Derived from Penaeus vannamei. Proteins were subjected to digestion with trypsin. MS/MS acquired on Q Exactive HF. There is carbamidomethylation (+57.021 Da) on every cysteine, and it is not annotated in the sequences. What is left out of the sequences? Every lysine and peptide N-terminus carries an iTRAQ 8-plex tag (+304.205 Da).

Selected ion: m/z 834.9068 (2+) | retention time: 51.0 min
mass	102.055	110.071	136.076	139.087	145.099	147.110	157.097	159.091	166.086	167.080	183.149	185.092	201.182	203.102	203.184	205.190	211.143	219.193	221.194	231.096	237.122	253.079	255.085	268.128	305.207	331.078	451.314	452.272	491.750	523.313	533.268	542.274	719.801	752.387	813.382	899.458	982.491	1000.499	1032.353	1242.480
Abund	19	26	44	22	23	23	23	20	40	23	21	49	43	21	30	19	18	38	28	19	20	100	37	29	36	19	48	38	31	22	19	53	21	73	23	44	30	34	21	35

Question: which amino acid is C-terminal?
Phenylalanine, i.e. F.

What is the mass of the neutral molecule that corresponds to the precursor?
The value is 1667.799 Da, the product of (m/z − 1.00728) and 2.

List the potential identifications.
FAGGDFTTTTEAF, probability 99%

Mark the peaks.
immonium E at 102.055, y1 at 166.086, y2 at 237.122, b1 at 452.272, b2 at 523.313, b5 at 752.387, b6 at 899.458, b7-H2O at 982.491, b7 at 1000.499

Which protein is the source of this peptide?
Putative glutamyl-tRNA synthetase, cytoplasmic (C7M84_020511, A0A3R7P5C3), residues 1298 to 1310.